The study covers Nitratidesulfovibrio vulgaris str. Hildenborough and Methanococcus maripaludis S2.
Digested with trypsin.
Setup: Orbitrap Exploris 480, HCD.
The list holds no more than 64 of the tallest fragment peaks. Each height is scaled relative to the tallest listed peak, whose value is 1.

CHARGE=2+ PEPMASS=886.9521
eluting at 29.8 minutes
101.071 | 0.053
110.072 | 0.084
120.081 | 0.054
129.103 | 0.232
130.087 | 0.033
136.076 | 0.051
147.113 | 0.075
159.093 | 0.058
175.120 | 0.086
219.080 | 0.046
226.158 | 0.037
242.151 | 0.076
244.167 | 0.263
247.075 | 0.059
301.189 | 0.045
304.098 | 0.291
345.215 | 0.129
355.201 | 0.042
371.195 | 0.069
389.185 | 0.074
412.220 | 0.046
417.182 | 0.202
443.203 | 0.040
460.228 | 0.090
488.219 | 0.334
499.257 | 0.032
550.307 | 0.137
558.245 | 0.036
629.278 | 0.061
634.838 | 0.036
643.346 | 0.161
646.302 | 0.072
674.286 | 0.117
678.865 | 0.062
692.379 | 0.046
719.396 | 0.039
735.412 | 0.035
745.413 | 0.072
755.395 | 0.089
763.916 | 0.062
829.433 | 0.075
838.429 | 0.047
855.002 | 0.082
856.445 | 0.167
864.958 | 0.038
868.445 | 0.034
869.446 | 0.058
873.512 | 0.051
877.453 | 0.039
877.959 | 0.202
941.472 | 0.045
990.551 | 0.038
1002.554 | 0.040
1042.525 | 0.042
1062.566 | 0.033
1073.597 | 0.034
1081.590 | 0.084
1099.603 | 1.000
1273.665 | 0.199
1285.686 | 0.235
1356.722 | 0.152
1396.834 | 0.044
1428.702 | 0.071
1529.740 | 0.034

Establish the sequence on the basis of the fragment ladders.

From precursor m/z 886.9521 and charge 2+, the neutral mass comes to 1771.890 Da.

y-ion ladder, read starting at the C-terminus, from H2O plus a proton (19.018):
y1 147.113: +128.095 = K
y2 244.167: +97.054 = P
y3 345.215: +101.048 = T
y ion 745.413: +400.198 = an unresolved gap
y ion 873.512: +128.099 = K
y ion 1002.554: +129.042 = E
y ion 1099.603: +97.049 = P
y ion 1285.686: +186.083 = W
y ion 1356.722: +71.036 = A
Delta (MH+ - last y): 416.17 = an unresolved gap

Take a proton (1.007) as the start and read the b series from the N-terminus:
b2 247.075: +246.068 = maybe D + M; order not shown
b3 304.098: +57.023 = G
b4 417.182: +113.084 = L/I
b5 488.219: +71.037 = A
b ion 1428.702: +940.483 = an unresolved gap
b ion 1529.740: +101.038 = T
Remaining mass between the last b ion and MH+ - H2O: 225.15 = maybe K + P; order not shown

So far the sequence reads <246.068>GLAWPEK<400.198>TPK, with masses in place of the unread parts. L stands for leucine or isoleucine, which have the same mass.

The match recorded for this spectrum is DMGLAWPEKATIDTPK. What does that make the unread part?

246.068: DM, 246.067 by calculation
400.198: ATID, 400.196 by calculation
Its calculated mass is 1771.881 Da, and the precursor gives 1771.890.

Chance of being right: 99%
Fragment annotation: 147.11 [y1], 244.17 [y2], 345.22 [y3], 745.41 [y7], 873.51 [y8], 1002.55 [y9], 1099.60 [y10], 550.31 [y10(2+)], 1285.69 [y11], 643.35 [y11(2+)], 1356.72 [y12], 678.87 [y12(2+)], 735.41 [y13(2+)], 763.92 [y14(2+)], 829.43 [y15(2+)], 247.08 [b2], 304.10 [b3], 417.18 [b4], 488.22 [b5], 1428.70 [b13], 1529.74 [b14], 129.10 [y1-H2O], 130.09 [y1-NH3], 226.16 [y2-H2O], 1081.59 [y10-H2O], 634.84 [y11-NH3(2+)], 219.08 [a2], 389.19 [a4], 460.23 [a5], 242.15 [GLA internal], 301.19 [KAT internal], 355.20 [PEK internal], 159.09 [immonium W]